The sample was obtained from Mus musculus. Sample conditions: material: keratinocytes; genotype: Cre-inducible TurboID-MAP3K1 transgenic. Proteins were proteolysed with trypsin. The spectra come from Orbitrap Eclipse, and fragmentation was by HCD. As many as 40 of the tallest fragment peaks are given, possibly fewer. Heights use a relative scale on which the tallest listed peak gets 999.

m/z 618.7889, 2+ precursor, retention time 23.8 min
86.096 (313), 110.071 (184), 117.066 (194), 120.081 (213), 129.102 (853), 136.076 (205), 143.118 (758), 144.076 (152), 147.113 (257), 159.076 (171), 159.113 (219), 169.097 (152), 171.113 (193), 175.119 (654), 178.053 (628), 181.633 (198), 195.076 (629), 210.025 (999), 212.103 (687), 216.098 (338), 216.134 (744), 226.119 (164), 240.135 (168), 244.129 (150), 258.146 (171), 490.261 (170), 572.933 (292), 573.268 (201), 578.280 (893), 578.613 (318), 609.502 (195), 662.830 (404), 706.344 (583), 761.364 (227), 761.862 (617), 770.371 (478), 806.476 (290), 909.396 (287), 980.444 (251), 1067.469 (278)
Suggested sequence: (+57.02)-LSASSEDISDR - tentative
Neutral mass: 1235.563 Da
Ions assigned: 143.12: a1 | 175.12: y1 | 86.10: imm. L/I | 171.11: b1 | 258.15: b2 | 490.26: y4 | 240.14: b2-18